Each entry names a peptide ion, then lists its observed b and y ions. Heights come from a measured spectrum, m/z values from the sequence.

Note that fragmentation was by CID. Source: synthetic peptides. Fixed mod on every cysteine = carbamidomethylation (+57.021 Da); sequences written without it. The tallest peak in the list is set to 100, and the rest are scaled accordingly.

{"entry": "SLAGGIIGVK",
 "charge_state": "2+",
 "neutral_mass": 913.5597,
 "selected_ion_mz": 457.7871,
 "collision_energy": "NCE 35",
 "peaks": [[147.1128, 3, "y1"], [201.1234, 35, "b2"], [246.1812, 1, "y2"], [265.1891, 1, "y5++"], [272.1605, 9, "b3"], [293.6998, 1, "y6++"], [303.2027, 5, "y3"], [322.2105, 1, "y7++"], [329.1819, 3, "b4"], [357.7291, 5, "y8++"], [386.2034, 1, "b5"], [414.2711, 2, "y9++"], [416.2867, 3, "y4"], [499.2875, 2, "b6"], [529.3708, 2, "y5"], [586.3923, 6, "y6"], [612.3715, 3, "b7"], [643.4138, 25, "y7"], [669.3930, 1, "b8"], [714.4509, 100, "y8"], [768.4614, 6, "b9"], [827.5349, 1, "y9"]]}

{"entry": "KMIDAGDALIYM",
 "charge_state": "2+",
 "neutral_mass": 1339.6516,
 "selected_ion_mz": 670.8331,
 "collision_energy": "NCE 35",
 "peaks": [[260.1427, 1, "b2"], [313.1216, 58, "y2"], [366.1733, 1, "b7++"], [373.2268, 3, "b3"], [426.2057, 5, "y3"], [458.2339, 2, "b9++"], [488.2537, 2, "b4"], [514.7759, 10, "b10++"], [539.2898, 1, "y4"], [559.2908, 4, "b5"], [596.3076, 37, "b11++"], [610.3269, 2, "y5"], [616.3123, 2, "b6"], [725.3538, 1, "y6"], [731.3392, 3, "b7"], [782.3753, 2, "y7"], [802.3763, 4, "b8"], [853.4124, 1, "y8"], [915.4604, 17, "b9"], [968.4393, 2, "y9"], [1028.5444, 100, "b10"], [1081.5234, 1, "y10"], [1191.6078, 10, "b11"]]}

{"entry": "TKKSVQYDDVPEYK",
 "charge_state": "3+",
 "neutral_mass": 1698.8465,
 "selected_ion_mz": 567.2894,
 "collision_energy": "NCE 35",
 "peaks": [[220.1130, 1, "y3++"], [223.1421, 1, "b4++"], [230.1499, 5, "b2"], [268.6394, 4, "y4++"], [272.6763, 1, "b5++"], [310.1761, 55, "y2"], [318.1736, 1, "y5++"], [336.7056, 4, "b6++"], [358.2449, 2, "b3"], [418.2372, 6, "b7++"], [433.2005, 1, "y7++"], [439.2187, 2, "y3"], [445.2769, 3, "b4"], [475.7507, 24, "b8++"], [514.7322, 8, "y8++"], [533.2642, 42, "b9++"], [536.2715, 84, "y4"], [544.3453, 7, "b5"], [578.7615, 2, "y9++"], [582.7984, 19, "b10++"], [628.2957, 1, "y10++"], [631.3248, 3, "b11++"], [635.3399, 31, "y5"], [672.4039, 14, "b6"], [695.8461, 100, "b12++"], [735.8592, 58, "y12++"], [750.3668, 41, "y6"], [777.3777, 11, "b13++"], [799.9067, 6, "y13++"], [835.4672, 4, "b7"], [865.3938, 36, "y7"], [950.4942, 2, "b8"], [1028.4572, 27, "y8"], [1065.5211, 3, "b9"], [1156.5157, 1, "y9"], [1164.5895, 6, "b10"], [1342.6161, 1, "y11"], [1390.6849, 1, "b12"]]}

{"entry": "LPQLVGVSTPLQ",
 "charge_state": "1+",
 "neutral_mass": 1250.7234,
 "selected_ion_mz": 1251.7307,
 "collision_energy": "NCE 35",
 "peaks": [[357.2133, 5, "y3"], [452.2867, 6, "b4"], [458.2609, 5, "y4"], [545.2930, 2, "y5"], [551.3552, 20, "b5"], [608.3766, 17, "b6"], [644.3614, 2, "y6"], [701.3828, 29, "y7"], [707.4450, 100, "b7"], [794.4771, 14, "b8"], [800.4512, 8, "y8"], [895.5247, 54, "b9"], [913.5353, 10, "y9"], [992.5775, 3, "b10"], [1041.5939, 12, "y10"], [1105.6616, 44, "b11"], [1138.6466, 8, "y11"]]}

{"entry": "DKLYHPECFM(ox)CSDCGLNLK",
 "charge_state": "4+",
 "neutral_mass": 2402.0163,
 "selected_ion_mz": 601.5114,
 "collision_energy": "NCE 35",
 "peaks": [[179.1103, 1, "b3++"], [187.6235, 1, "y3++"], [244.1292, 3, "b2"], [244.1656, 3, "y4++"], [252.1343, 1, "b6+++"], [260.1969, 8, "y2"], [272.6763, 2, "y5++"], [295.1485, 1, "b7+++"], [329.1714, 2, "b5++"], [348.4920, 1, "b8+++"], [352.6916, 17, "y6++"], [357.2133, 4, "b3"], [374.2398, 21, "y3"], [397.5148, 3, "b9+++"], [410.2051, 12, "y7++"], [442.2191, 2, "b7++"], [446.5266, 100, "b10+++"], [453.7211, 9, "y8++"], [487.3239, 14, "y4"], [499.8702, 47, "b11+++"], [522.2344, 9, "b8++"], [528.8809, 23, "b12+++"], [533.7365, 17, "y9++"], [544.3453, 53, "y5"], [567.2231, 37, "b13+++"], [595.7686, 6, "b9++"], [607.2542, 2, "y10++"], [620.5667, 9, "b14+++"], [628.5896, 2, "y15+++"], [639.5739, 4, "b15+++"], [657.3355, 5, "b5"], [669.2863, 97, "b10++"], [704.3760, 76, "y6"], [715.2828, 23, "b17+++"], [720.6387, 1, "y17+++"], [749.3016, 40, "b11++"], [752.9775, 28, "b18+++"], [754.3882, 2, "b6"], [760.8036, 1, "y12++"], [763.3371, 5, "y18+++"], [792.8176, 15, "b12++"], [819.4029, 71, "y7"], [850.3311, 30, "b13++"], [873.8513, 2, "y14++"], [883.4308, 1, "b7"], [906.4349, 16, "y8"], [930.3464, 3, "b14++"], [942.3808, 3, "y15++"], [958.8572, 9, "b15++"], [1015.3992, 3, "b16++"], [1043.4615, 1, "b8"], [1066.4656, 7, "y9"], [1072.4207, 6, "b17++"], [1080.4545, 1, "y17++"], [1337.5653, 1, "b10"]]}